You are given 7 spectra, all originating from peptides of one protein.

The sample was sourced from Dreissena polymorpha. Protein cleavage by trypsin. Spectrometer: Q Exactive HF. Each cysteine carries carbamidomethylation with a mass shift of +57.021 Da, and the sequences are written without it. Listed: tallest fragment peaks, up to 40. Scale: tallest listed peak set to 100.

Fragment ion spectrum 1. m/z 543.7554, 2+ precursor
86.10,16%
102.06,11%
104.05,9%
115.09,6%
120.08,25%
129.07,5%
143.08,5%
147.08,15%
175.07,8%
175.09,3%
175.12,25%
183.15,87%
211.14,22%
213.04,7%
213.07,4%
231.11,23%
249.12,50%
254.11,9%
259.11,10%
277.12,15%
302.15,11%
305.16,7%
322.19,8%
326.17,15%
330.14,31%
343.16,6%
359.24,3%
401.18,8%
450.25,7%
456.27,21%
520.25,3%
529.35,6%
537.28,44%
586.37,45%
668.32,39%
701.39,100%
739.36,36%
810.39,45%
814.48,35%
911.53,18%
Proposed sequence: EFAAMSQFR - very high, 99%
Labelled peaks: 175.12 [y1], 322.19 [y2], 450.25 [y3], 537.28 [y4], 668.32 [y5], 739.36 [y6], 810.39 [y7], 277.12 [b2], 305.16 [y2-NH3], 520.25 [y4-NH3], 259.11 [b2-H2O], 330.14 [b3-H2O], 401.18 [b4-H2O], 102.06 [a1], 249.12 [a2], 115.09 [internal AA-CO], 143.08 [internal AA], 104.05 [imm M], 120.08 [imm F]

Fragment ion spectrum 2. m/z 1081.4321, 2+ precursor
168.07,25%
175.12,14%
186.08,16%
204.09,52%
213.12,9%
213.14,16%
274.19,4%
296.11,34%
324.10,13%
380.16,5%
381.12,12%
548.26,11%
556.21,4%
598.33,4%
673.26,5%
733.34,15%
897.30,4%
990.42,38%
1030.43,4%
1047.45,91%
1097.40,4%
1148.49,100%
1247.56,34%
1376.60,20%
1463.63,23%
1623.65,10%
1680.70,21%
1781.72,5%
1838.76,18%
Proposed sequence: CYGTGCSEVTGPCGQCNVR - very high, 99%
Labelled peaks: 175.12 [y1], 274.19 [y2], 548.26 [y4], 733.34 [y6], 990.42 [y8], 1047.45 [y9], 1148.49 [y10], 1247.56 [y11], 1376.60 [y12], 1463.63 [y13], 1623.65 [y14], 1680.70 [y15], 1781.72 [y16], 1838.76 [y17], 324.10 [b2], 381.12 [b3], 1030.43 [y9-NH3], 897.30 [b8-H2O], 1097.40 [b10-H2O], 296.11 [a2]

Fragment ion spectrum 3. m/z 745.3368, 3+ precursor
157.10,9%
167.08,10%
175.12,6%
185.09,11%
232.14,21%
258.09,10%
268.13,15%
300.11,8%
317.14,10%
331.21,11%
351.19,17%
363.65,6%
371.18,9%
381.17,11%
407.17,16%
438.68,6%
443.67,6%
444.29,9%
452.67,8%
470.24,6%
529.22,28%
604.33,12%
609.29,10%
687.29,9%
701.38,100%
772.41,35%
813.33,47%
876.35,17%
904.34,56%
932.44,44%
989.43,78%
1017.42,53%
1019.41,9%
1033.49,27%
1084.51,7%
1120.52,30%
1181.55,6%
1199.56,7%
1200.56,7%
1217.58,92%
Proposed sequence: CRPDGTGCLPSTCAPCLVGR - very high, 99%
Labelled peaks: 175.12 [y1], 232.14 [y2], 331.21 [y3], 444.29 [y4], 604.33 [y5], 701.38 [y6], 351.19 [y6²⁺], 772.41 [y7], 932.44 [y8], 1033.49 [y9], 1120.52 [y10], 1217.58 [y11], 609.29 [y11²⁺], 317.14 [b2], 529.22 [b4], 687.29 [b6], 904.34 [b8], 452.67 [b8²⁺], 1017.42 [b9], 1199.56 [y11-H2O], 1200.56 [y11-NH3], 300.11 [b2-NH3], 363.65 [b7-H2O²⁺], 443.67 [b8-H2O²⁺], 876.35 [a8], 989.43 [a9], 157.10 [internal VG], 167.08 [internal PS-H2O], 185.09 [internal PS], 258.09 [internal PC], 371.18 [internal CLP], 470.24 [internal PCLV]

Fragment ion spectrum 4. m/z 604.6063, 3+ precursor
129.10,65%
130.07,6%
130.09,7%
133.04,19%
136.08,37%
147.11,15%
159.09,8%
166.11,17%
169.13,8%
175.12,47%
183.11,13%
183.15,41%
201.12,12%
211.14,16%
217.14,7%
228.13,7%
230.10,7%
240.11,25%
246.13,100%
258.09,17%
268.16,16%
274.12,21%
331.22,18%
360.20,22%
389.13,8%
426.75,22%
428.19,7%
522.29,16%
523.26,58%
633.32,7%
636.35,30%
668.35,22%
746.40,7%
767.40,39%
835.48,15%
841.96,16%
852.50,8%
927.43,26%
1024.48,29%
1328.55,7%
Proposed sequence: CIPIGCSPCMIYGQR - very high, 99%
Labelled peaks: 175.12 [y1], 360.20 [y3], 523.26 [y4], 636.35 [y5], 767.40 [y6], 927.43 [y7], 1024.48 [y8], 1328.55 [y11], 274.12 [b2], 133.04 [a1], 246.13 [a2], 183.15 [internal IP-CO], 211.14 [internal IP], 230.10 [internal PC-CO], 258.09 [internal PC], 268.16 [internal PIG], 389.13 [internal PCM], 428.19 [internal PIGC], 136.08 [imm Y]

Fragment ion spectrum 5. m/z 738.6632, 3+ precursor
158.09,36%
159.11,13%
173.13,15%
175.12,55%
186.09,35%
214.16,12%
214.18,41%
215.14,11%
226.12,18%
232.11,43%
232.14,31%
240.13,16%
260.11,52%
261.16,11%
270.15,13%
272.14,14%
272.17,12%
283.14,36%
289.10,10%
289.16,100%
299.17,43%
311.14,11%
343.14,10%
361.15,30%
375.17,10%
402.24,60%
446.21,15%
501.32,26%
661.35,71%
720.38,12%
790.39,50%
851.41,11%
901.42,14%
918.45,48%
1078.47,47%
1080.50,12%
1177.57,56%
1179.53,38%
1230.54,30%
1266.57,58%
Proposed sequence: VCTLASGCVSTCQECVIGGR - very high, 99%
Labelled peaks: 175.12 [y1], 232.14 [y2], 289.16 [y3], 402.24 [y4], 501.32 [y5], 661.35 [y6], 790.39 [y7], 918.45 [y8], 1078.47 [y9], 1179.53 [y10], 1266.57 [y11], 260.11 [b2], 361.15 [b3], 158.09 [y1-NH3], 272.14 [y3-NH3], 901.42 [y8-NH3], 343.14 [b3-H2O], 232.11 [a2], 215.14 [internal TL], 289.10 [internal CQ], 375.17 [internal CTL], 446.21 [internal CTLA]

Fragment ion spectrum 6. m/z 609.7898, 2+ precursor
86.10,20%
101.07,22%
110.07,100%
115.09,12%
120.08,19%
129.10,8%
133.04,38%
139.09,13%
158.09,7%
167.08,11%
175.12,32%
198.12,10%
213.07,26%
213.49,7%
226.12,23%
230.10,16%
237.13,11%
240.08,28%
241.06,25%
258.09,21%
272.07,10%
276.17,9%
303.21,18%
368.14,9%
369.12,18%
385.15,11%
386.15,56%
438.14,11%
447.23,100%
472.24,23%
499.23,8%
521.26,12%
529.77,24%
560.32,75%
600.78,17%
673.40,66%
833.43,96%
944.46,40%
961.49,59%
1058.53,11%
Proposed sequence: CPQCLIGNTR - very high, 99%
Labelled peaks: 175.12 [y1], 276.17 [y2], 447.23 [y4], 560.32 [y5], 673.40 [y6], 833.43 [y7], 961.49 [y8], 1058.53 [y9], 529.77 [y9²⁺], 258.09 [b2], 386.15 [b3], 158.09 [y1-NH3], 944.46 [y8-NH3], 472.24 [y8-H2O²⁺], 521.26 [y9-NH3²⁺], 240.08 [b2-H2O], 368.14 [b3-H2O], 369.12 [b3-NH3], 133.04 [a1], 230.10 [a2], 600.78 [p-H2O²⁺], 198.12 [internal PQ-CO], 226.12 [internal PQ], 499.23 [internal PQCL], 86.10 [imm L/I], 101.07 [imm Q]

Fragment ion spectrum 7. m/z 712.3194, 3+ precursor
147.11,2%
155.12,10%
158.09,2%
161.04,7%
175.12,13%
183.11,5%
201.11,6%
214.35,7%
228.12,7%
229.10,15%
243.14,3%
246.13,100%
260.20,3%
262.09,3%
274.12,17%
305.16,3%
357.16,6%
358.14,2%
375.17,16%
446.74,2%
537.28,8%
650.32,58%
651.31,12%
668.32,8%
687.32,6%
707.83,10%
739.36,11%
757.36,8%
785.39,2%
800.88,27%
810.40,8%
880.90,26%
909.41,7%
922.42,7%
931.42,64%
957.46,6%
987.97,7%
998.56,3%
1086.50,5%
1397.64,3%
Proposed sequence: CLTCSVDGREFAAMSQFR - very high, 99%
Labelled peaks: 175.12 [y1], 537.28 [y4], 668.32 [y5], 739.36 [y6], 810.40 [y7], 957.46 [y8], 1086.50 [y9], 650.32 [y11²⁺], 707.83 [y12²⁺], 757.36 [y13²⁺], 800.88 [y14²⁺], 880.90 [y15²⁺], 931.42 [y16²⁺], 987.97 [y17²⁺], 274.12 [b2], 375.17 [b3], 158.09 [y1-NH3], 305.16 [y2-NH3], 1397.64 [y12-NH3], 922.42 [y16-H2O²⁺], 357.16 [b3-H2O], 246.13 [a2], 262.09 [internal TC]

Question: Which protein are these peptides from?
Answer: Uncharacterized protein (DPMN_031324, A0A9D4RH80).